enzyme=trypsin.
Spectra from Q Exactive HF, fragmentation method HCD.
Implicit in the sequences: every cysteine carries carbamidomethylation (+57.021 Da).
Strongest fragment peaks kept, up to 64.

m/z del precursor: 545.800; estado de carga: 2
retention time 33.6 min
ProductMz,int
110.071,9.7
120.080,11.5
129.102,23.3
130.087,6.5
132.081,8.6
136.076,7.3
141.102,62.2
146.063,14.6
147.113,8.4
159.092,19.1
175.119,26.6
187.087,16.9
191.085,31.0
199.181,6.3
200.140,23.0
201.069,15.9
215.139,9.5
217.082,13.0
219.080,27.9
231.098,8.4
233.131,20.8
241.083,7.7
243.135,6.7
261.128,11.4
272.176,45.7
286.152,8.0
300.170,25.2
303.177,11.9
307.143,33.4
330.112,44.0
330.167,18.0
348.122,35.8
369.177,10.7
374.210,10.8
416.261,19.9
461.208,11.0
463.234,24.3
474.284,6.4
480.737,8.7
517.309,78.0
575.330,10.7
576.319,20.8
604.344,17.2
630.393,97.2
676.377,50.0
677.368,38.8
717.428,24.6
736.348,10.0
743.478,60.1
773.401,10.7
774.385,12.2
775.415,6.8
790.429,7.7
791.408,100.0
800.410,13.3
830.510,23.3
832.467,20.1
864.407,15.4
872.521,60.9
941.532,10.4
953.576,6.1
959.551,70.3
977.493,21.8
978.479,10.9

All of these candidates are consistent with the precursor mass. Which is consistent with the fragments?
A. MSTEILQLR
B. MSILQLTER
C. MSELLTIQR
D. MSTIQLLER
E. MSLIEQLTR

Best fit: C

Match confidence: 0.99
What each peak is: {"630.39": "y5", "517.31": "y4", "959.55": "y8", "872.52": "y7", "743.48": "y6", "330.11": "b3-H2O", "348.12": "b3", "191.09": "a2", "219.08": "b2", "175.12": "y1", "416.26": "y3", "330.17": "SEL internal", "201.07": "b2-H2O", "217.08": "SE internal", "303.18": "y2", "461.21": "b4", "215.14": "LT internal", "286.15": "y2-NH3", "243.14": "EL internal"}
Likely interfering peptide: LWNTLGVCK/2 at m/z 545.79, with y1 147.11, b2 300.17, y2 307.14, y4 463.23, y5 576.32, y6 677.37, y7 791.41, y8 977.49